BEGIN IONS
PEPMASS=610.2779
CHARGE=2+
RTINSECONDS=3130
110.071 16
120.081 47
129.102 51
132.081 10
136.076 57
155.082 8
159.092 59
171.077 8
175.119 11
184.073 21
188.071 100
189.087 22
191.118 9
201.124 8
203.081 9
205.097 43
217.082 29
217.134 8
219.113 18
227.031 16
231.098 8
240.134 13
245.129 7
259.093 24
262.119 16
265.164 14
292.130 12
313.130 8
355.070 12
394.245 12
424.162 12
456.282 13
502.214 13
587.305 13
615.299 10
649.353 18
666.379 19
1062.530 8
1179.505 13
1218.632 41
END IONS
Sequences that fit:
  KEEDIVEDGW 90%
Molecular formula: C53H78N12O21
Theoretical neutral mass: 1218.5404 Da
Mass error: +0.7 ppm
Backbone bonds with an ion: 4 of 9
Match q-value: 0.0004
Protein match: Pre-rRNA-processing protein TSR2 homolog (TSR2, Q969E8)
Position in protein: 175-184
Measured neutral mass: 1218.541 Da
Fragment annotation:
  205.097 y1
  262.119 y2
  502.214 b4
  615.299 b5
  240.134 b2-H2O
  587.305 a5
  159.092 imm W

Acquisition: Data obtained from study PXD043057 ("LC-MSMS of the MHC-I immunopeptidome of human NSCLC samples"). Sample source (organism): Homo sapiens. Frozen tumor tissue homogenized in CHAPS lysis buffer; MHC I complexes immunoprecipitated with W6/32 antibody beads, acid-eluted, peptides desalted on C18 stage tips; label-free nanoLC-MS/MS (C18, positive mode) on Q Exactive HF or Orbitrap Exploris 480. The sample: material: lung tumor tissue; clinical group: non-small cell lung carcinoma; extract: MHC class I immunoprecipitation (W6/32), eluted peptides. The peptides were analyzed without enzymatic digestion.